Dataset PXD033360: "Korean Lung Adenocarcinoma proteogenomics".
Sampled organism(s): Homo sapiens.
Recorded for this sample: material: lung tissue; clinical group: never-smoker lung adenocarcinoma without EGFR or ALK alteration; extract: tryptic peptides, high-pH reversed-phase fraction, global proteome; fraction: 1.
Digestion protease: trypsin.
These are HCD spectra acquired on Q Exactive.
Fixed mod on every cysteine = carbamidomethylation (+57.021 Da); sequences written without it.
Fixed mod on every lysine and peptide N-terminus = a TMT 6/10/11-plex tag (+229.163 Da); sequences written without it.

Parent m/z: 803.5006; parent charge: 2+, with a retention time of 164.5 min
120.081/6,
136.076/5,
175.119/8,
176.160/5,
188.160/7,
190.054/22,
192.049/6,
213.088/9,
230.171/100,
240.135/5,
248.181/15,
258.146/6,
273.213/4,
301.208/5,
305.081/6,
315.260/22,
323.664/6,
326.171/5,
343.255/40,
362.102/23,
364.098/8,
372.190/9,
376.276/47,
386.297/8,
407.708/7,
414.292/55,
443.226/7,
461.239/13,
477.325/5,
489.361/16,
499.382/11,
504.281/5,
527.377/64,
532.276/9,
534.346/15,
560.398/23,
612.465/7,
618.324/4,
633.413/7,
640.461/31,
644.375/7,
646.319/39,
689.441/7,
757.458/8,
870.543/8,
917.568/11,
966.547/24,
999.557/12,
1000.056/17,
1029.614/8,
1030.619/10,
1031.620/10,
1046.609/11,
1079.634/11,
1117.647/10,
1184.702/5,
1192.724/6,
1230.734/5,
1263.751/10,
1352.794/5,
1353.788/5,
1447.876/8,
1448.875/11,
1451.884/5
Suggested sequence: LALIYNEALK
Probability: 99%
Mods: only the fixed ones; Chemical formula: C70[13C]8H130N14[15N]2O19; Explained intensity: 58%; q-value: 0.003; Source protein: Protein S100-A6 (S100A6, P06703); Residues: 80-89; Protein's organism: Homo sapiens; Observed mass: 1604.987 Da; Specificity: one end was not made by the enzyme; Order taken from the database: Y5-N6
Peak annotations: whole tag 230.17 | b3 527.38 | b2 414.29 | y1 376.28 | b1 343.26 | b4 640.46 | y6 966.55 | y3 560.40 | a1 315.26 | y2 489.36 | y7 1079.63 | b6 917.57 | a3 499.38 | b7 1046.61 | y9 1263.75 | b8 1117.65 | a2 386.30 | y4 689.44 | a4 612.47 | y8 1192.72 | imm. Y 136.08 | internal LIYN 504.28 | b9 1230.73